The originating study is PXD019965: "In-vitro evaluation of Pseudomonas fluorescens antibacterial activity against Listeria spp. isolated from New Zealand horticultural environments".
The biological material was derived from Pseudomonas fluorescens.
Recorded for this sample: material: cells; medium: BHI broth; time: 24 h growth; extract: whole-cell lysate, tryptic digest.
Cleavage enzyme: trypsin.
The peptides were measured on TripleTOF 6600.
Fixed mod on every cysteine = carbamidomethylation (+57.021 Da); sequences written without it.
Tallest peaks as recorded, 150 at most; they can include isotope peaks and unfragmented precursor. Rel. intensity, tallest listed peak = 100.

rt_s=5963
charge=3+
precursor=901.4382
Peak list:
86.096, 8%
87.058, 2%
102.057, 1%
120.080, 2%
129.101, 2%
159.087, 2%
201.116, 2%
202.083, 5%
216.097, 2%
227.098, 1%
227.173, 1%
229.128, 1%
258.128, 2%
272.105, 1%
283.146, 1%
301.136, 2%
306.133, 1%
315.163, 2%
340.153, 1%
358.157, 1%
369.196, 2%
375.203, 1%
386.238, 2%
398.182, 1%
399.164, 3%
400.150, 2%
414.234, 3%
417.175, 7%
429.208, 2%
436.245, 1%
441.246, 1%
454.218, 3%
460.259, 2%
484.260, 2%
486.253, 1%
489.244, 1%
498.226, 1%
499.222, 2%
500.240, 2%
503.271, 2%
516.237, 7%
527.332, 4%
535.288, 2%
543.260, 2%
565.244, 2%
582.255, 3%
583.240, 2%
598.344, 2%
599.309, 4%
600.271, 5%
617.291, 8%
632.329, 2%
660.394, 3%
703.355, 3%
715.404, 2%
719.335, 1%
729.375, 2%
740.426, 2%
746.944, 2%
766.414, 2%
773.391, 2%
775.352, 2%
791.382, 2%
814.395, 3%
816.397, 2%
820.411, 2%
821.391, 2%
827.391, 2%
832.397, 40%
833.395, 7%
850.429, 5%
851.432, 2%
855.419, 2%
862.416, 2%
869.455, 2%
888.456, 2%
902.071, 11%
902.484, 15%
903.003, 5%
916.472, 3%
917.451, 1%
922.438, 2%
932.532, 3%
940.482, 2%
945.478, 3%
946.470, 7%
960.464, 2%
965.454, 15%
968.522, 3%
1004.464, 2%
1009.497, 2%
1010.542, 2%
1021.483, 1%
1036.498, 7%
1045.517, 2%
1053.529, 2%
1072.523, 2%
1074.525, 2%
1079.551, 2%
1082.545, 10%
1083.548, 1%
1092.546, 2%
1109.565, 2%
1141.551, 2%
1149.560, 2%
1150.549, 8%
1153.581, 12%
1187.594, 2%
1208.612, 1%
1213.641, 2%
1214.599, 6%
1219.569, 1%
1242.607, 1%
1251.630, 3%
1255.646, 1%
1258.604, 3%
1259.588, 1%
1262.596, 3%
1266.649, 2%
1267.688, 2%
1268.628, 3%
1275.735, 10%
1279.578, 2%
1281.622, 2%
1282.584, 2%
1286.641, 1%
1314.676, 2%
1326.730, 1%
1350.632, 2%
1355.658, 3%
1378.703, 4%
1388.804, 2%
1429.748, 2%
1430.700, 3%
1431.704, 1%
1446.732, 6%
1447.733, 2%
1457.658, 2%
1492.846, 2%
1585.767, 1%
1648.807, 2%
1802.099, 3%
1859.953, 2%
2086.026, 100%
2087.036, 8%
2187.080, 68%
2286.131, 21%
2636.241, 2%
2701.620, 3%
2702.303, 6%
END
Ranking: {"SNSQVTPETLSEYLAHLPMTAEQR": "high"}
Mods: none
Molecular formula: C115H184N32O41S
Precursor mass error: -3.3 ppm
Cleavages seen: 11 of 23
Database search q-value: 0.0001
From protein: Glucans biosynthesis glucosyltransferase H (opgH, C3K816)
Residues: 2-25
Precursor neutral mass: 2701.293 Da
Stretches of unproven order: S1-N2, S3-Q4, P7-E8, T9-E12, P18-R24
Identified fragments:
* 86.096 = imm L/I
* 102.057 = imm E
* 202.083 = b2
* 216.097 = internal-SQ
* 399.164 = b4-H2O
* 400.150 = b4-NH3
* 417.175 = b4
* 429.208 = internal-NSQV
* 498.226 = b5-H2O
* 499.222 = b5-NH3
* 516.237 = b5
* 600.271 = b6-NH3
* 617.291 = b6
* 814.395 = y7-H2O
* 832.397 = y7
* 833.395 = y7 iso1
* 945.478 = y8
* 1082.545 = y9
* 1083.548 = y9 iso1
* 1153.581 = y10
* 1242.607 = y22-NH3^2+
* 1266.649 = y11
* 1429.748 = y12
* 1859.953 = y16
* 2086.026 = y18
* 2087.036 = y18 iso1
* 2187.080 = y19
* 2286.131 = y20
* 2702.303 = precursor